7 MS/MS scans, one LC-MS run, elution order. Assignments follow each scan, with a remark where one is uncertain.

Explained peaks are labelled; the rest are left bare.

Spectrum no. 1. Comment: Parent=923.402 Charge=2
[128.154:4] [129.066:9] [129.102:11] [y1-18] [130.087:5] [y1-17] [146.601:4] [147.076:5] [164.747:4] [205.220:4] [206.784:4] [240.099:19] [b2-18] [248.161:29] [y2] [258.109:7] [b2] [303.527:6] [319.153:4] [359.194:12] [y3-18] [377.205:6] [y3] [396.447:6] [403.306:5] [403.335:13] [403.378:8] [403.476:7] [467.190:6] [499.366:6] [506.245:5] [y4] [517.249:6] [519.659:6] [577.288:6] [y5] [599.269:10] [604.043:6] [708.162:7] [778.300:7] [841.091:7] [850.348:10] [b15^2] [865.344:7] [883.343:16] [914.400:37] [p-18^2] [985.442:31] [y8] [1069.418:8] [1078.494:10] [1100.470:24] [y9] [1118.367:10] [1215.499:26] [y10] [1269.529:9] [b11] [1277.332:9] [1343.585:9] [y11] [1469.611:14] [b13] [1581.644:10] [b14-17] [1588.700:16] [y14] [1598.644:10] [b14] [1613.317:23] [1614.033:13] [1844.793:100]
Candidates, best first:
1. EQSSAKDDKEEAEETK, carrying a sodium ion in place of a proton (+21.982 Da) at an undetermined site 0.90

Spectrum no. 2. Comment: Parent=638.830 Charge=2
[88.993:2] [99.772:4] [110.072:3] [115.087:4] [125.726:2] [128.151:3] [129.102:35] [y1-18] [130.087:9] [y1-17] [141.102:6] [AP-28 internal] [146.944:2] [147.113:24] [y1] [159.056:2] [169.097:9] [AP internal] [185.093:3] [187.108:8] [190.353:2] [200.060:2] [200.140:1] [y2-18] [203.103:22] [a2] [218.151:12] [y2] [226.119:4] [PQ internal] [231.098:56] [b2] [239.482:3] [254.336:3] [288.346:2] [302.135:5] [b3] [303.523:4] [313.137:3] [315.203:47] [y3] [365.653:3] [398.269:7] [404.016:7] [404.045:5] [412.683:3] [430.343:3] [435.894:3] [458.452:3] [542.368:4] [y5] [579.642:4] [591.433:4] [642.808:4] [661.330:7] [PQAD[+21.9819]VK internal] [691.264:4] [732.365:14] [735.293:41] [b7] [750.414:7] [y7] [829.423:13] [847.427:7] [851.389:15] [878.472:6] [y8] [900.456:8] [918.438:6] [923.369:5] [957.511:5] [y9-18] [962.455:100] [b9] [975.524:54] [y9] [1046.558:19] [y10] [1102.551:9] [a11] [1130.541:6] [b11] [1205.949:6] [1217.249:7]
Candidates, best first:
1. TEAPQADVKPAK + a sodium ion in place of a proton (+21.982 Da) (site open) 0.90
Protein: Large ribosomal subunit protein P2 (G4VFI4) | Residues: 84-95

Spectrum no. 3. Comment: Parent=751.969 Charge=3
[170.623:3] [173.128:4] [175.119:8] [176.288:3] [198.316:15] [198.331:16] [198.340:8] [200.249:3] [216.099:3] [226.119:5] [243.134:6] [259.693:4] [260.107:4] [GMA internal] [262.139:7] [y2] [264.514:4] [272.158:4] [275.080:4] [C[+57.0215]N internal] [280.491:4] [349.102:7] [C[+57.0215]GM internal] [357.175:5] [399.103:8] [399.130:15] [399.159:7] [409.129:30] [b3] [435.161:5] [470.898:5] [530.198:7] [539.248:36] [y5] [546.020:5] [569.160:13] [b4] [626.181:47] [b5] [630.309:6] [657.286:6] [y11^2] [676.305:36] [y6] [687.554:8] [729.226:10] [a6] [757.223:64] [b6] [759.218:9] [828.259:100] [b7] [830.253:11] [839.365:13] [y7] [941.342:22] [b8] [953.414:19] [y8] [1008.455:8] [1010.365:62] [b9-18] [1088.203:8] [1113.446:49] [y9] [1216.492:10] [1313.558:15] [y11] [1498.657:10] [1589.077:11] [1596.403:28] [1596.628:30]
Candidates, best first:
1. C[+57.0215]Q[-17.0265]HC[+57.0215]GMALSIC[+57.0215]NYHGGYDK 0.75

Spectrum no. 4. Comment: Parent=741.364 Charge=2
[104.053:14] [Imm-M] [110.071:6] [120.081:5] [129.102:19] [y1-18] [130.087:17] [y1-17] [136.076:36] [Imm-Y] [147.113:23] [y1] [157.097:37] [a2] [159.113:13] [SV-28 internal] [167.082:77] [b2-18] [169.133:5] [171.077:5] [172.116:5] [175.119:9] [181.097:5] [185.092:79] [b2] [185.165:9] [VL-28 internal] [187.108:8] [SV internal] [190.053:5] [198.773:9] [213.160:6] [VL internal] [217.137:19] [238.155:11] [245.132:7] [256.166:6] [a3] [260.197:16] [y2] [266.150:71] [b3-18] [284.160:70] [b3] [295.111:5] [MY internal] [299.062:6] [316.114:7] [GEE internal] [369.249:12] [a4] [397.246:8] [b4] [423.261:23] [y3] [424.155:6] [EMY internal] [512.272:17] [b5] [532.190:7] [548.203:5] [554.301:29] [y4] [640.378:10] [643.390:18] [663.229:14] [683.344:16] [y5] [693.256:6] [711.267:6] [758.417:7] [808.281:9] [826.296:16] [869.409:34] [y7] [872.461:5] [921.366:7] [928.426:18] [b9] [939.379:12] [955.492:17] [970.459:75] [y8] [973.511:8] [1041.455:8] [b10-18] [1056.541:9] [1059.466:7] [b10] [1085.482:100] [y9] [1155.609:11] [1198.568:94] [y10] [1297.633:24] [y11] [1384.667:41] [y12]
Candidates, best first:
1. PSVLDTGEEMYIK 0.99
Theoretical neutral mass: 1480.7119 Da | Protein: Putative heat shock protein (A0A3Q0KHG3) | Residues: 61-73

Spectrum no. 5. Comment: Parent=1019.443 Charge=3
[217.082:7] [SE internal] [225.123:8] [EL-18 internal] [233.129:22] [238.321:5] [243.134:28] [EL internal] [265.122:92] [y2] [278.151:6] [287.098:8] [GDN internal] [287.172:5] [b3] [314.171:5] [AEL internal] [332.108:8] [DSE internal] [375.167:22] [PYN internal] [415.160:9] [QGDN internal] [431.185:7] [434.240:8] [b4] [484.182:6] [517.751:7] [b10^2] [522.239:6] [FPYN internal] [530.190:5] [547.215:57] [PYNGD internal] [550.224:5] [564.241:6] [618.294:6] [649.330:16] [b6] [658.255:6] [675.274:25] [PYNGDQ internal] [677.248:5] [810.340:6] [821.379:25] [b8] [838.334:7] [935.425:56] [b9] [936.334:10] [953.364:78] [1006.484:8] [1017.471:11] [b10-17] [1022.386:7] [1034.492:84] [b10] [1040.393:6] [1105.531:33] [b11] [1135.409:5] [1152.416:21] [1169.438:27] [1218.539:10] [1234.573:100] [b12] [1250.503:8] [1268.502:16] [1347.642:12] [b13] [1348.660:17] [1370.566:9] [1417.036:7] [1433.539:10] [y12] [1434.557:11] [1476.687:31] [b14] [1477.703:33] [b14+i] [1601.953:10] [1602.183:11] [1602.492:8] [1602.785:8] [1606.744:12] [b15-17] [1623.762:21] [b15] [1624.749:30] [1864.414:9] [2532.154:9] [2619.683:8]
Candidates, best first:
1. KASFSQGDNVAELEFPYNGDQYDSEVM[+15.9949] 0.85
Theoretical neutral mass: 3055.3029 Da | Protein: Uncharacterized protein (G4VJC1) | Residues: 44-70

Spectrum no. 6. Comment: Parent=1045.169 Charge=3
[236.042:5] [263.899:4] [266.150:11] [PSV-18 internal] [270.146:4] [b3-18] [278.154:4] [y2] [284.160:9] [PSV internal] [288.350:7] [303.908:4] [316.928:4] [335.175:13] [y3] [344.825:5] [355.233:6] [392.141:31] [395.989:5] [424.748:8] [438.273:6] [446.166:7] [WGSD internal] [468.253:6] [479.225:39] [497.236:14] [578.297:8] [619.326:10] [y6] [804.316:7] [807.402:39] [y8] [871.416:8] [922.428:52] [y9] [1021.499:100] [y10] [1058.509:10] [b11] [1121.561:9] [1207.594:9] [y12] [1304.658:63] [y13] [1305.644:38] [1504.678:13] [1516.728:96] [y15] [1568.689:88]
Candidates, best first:
1. LSSSPNSGTNLWGSDLPDPSVVDSTGQVGMK isolated at M+1 0.90
Theoretical neutral mass: 3131.4717 Da | Protein: Striatin, putative (A0A3Q0KRZ7) | Residues: 418-448

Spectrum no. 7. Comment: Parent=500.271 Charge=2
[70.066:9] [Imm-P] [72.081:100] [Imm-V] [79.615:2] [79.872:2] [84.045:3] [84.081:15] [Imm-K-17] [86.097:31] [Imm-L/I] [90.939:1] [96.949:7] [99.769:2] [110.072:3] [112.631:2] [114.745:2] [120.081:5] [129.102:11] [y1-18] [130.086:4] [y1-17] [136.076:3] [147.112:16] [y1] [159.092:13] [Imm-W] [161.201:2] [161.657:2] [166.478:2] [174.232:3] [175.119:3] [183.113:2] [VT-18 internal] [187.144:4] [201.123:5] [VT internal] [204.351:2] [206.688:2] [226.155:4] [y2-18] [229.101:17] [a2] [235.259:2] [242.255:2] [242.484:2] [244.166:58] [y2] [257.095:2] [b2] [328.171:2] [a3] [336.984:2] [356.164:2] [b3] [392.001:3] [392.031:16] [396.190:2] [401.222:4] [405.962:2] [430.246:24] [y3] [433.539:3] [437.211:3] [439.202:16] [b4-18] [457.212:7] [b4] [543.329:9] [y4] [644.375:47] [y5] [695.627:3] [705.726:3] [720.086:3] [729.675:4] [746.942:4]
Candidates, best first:
1. C[+39.9949]LVTIWPK 0.75

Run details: The sample was prepared from Schistosoma mansoni. The study maps the proteins of the esophagus and gut of adult Schistosoma mansoni to find vaccine candidates targeted by protective immunity. Dissected esophageal fragments and male heads were compared by shotgun proteomics with the posterior third of the male body, used as a reference proteome for relative quantification. Sample conditions: material: esophageal fragment; time: adult, 45 days after mouse infection. The protease here was trypsin.